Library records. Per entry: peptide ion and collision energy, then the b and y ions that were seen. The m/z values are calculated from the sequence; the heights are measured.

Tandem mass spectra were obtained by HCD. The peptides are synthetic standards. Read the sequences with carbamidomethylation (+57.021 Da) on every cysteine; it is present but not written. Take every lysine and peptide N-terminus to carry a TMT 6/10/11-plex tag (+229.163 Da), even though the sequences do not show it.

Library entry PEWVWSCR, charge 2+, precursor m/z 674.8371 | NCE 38
	175.119 [83] y1
	327.223 [2] b1
	335.150 [18] y2
	422.182 [21] y3
	456.266 [87] b2
	608.261 [31] y4
	642.345 [100] b3
	707.329 [23] y5
	741.413 [99] b4
	893.409 [48] y6
	927.493 [22] b5
	1014.525 [15] b6
	1022.451 [14] y7

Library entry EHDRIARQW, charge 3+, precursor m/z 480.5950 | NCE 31
	205.097 [17] y1
	248.639 [15] b2(2+)
	306.153 [10] b3(2+)
	333.156 [4] y2
	359.213 [29] b1
	384.204 [29] b4(2+)
	415.243 [100] y6(2+)
	472.757 [9] y7(2+)
	476.264 [16] b6(2+)
	489.257 [7] y3
	496.272 [16] b2
	541.286 [29] y8(2+)
	554.315 [28] b7(2+)
	560.294 [38] y4
	611.299 [95] b3
	618.344 [6] b8(2+)
	673.378 [56] y5

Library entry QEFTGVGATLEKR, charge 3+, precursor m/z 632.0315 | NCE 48
	120.081 [60] immonium F
	175.119 [70] y1
	266.692 [24] y2(2+)
	358.229 [80] b1
	387.755 [2] y4(2+)
	438.279 [1] y5(2+)
	473.798 [2] y6(2+)
	487.271 [100] b2
	502.309 [3] y7(2+)
	532.377 [21] y2
	580.353 [2] y9(2+)
	630.877 [3] y10(2+)
	634.340 [27] b3
	661.419 [4] y3
	704.411 [3] y11(2+)
	735.387 [18] b4
	792.409 [43] b5
	875.551 [3] y5
	891.477 [8] b6
	946.588 [3] y6
	948.499 [11] b7
	1003.610 [11] y7
	1019.536 [3] b8
	1120.584 [1] b9
	1159.700 [5] y9
	1260.747 [3] y10

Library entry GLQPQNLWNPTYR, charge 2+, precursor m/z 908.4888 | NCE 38
	175.119 [30] y1
	287.192 [43] b1
	338.182 [8] y2
	400.276 [65] b2
	528.334 [100] b3
	536.283 [29] y4
	650.326 [18] y5
	753.446 [8] b5
	836.405 [13] y6
	867.489 [30] b6
	949.489 [11] y7
	980.573 [27] b7
	1063.532 [11] y8
	1166.652 [8] b8
	1191.591 [6] y9
	1280.695 [14] b9
	1288.643 [67] y10
	1416.702 [10] y11

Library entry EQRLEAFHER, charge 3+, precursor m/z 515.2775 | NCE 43
	175.119 [100] y1
	221.114 [3] y3(2+)
	294.648 [3] y4(2+)
	304.162 [12] y2
	322.190 [12] b3(2+)
	359.213 [24] b1
	441.220 [16] y3
	443.253 [15] b5(2+)
	478.772 [18] b6(2+)
	487.271 [12] b2
	529.281 [3] y8(2+)
	552.306 [32] b7(2+)
	588.289 [12] y4
	593.310 [19] y9(2+)
	620.835 [10] b8(2+)
	659.326 [22] y5
	685.357 [9] b9(2+)
	788.369 [14] y6
	901.453 [11] y7

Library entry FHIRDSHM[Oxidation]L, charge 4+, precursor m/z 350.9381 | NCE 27
	132.102 [14] y1
	257.652 [16] b2(2+)
	261.832 [5] b4(3+)
	279.137 [8] y2
	300.175 [8] b5(3+)
	329.185 [5] b6(3+)
	342.171 [2] y8(3+)
	374.872 [100] b7(3+)
	377.239 [42] b1
	387.682 [4] y6(2+)
	392.245 [5] b4(2+)
	423.884 [9] b8(3+)
	444.224 [10] y7(2+)
	449.758 [48] b5(2+)
	493.274 [76] b6(2+)
	512.753 [2] y8(2+)
	514.298 [16] b2
	561.804 [83] b7(2+)

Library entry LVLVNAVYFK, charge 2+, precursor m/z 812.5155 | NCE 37
	343.254 [100] b1
	376.276 [48] y1
	442.323 [95] b2
	523.344 [44] y2
	555.407 [84] b3
	654.475 [41] b4
	686.407 [61] y3
	768.518 [34] b5
	785.476 [22] y4
	839.555 [39] b6
	856.513 [20] y5
	938.624 [27] b7
	970.556 [37] y6
	1069.624 [23] y7
	1101.687 [11] b8
	1182.708 [20] y8
	1248.755 [4] b9
	1281.777 [13] y9

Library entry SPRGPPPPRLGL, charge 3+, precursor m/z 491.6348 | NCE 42
	132.102 [26] y1
	189.123 [26] y2
	285.682 [89] b3(2+)
	302.207 [1] y3
	314.192 [87] b4(2+)
	317.202 [100] b1
	326.711 [5] y6(2+)
	362.719 [91] b5(2+)
	375.237 [7] y7(2+)
	411.245 [36] b6(2+)
	414.255 [1] b2
	423.763 [3] y8(2+)
	452.274 [1] y9(2+)
	458.309 [7] y4
	459.772 [24] b7(2+)
	508.298 [16] b8(2+)
	530.325 [1] y10(2+)
	555.361 [32] y5
	570.356 [8] b3
	578.851 [28] y11(2+)
	627.378 [3] b4
	652.414 [76] y6
	749.467 [62] y7
	846.520 [20] y8
	903.541 [24] y9
	1015.589 [4] b8

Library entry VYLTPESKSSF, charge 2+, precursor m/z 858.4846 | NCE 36
	329.239 [61] b1
	492.302 [66] b2
	505.771 [2] y7(2+)
	605.386 [54] b3
	688.913 [9] b8(2+)
	697.408 [12] y4
	706.434 [50] b4
	732.429 [7] b9(2+)
	775.945 [8] b10(2+)
	784.440 [32] y5
	913.483 [6] y6
	932.529 [9] b6
	1010.536 [100] y7
	1019.561 [4] b7
	1111.583 [33] y8
	1224.667 [16] y9
	1387.731 [28] y10

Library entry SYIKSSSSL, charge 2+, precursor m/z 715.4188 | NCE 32
	219.134 [5] y2
	317.202 [39] b1
	475.807 [54] b4(2+)
	480.266 [31] b2
	519.323 [34] b5(2+)
	562.839 [57] b6(2+)
	593.350 [28] b3
	606.355 [91] b7(2+)
	649.871 [100] b8(2+)
	837.488 [33] y6
	950.572 [17] y7
	1113.635 [22] y8

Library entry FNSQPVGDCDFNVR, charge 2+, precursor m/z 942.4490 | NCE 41
	175.119 [69] y1
	274.187 [13] y2
	377.239 [50] b1
	388.230 [11] y3
	491.282 [55] b2
	535.299 [100] y4
	578.314 [43] b3
	650.326 [5] y5
	706.372 [61] b4
	803.425 [5] b5
	810.356 [45] y6
	902.493 [7] b6
	959.515 [2] b7
	982.405 [8] y8
	1074.542 [5] b8
	1081.473 [3] y9
	1178.526 [15] y10
	1349.599 [2] b10
	1393.616 [2] y12
	1507.659 [1] y13
	1709.779 [1] b13

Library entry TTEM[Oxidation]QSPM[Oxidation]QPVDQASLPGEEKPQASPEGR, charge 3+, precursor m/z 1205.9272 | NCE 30
	175.119 [3] y1
	232.140 [20] y2
	331.218 [6] b1
	432.266 [4] b2
	458.236 [16] y4
	545.268 [11] y5
	561.308 [13] b3
	599.841 [27] y9(2+)
	616.305 [7] y6
	664.362 [18] y10(2+)
	708.344 [7] b4
	728.883 [3] y11(2+)
	757.394 [2] y12(2+)
	805.920 [100] y13(2+)
	836.402 [16] b5
	841.416 [43] y8
	862.462 [19] y14(2+)
	905.978 [18] y15(2+)
	923.434 [51] b6
	941.497 [11] y16(2+)
	1005.526 [88] y17(2+)
	1063.040 [14] y18(2+)
	1112.574 [1] y19(2+)
	1161.100 [36] y20(2+)
	1198.674 [5] y9
	1225.130 [4] y21(2+)
	1295.581 [32] b9
	1298.647 [1] y22(2+)
	1327.717 [5] y10
	1347.174 [20] y23(2+)
	1388.183 [14] b21(2+)
	1390.690 [8] y24(2+)
	1491.702 [5] b11
	1513.781 [4] y12
	1536.257 [2] b24(2+)
	1579.773 [5] b25(2+)
	1592.758 [2] y27(2+)
	1606.729 [14] b12
	1610.834 [48] y13
	1643.282 [1] y28(2+)
	1692.821 [4] b27(2+)
	1723.918 [4] y14
	1734.788 [2] b13
	1805.825 [2] b14
	1810.950 [5] y15

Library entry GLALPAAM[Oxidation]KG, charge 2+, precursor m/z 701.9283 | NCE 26
	287.192 [8] b1
	400.276 [23] b2
	410.233 [3] y6(2+)
	433.297 [7] y2
	466.775 [1] y7(2+)
	471.313 [46] b3
	580.333 [4] y3
	584.397 [100] b4
	651.370 [4] y4
	664.412 [11] b9(2+)
	681.450 [1] b5
	752.487 [4] b6
	819.460 [43] y6
	823.524 [3] b7
	932.544 [6] y7
	970.559 [1] b8
	1003.581 [6] y8
	1116.665 [1] y9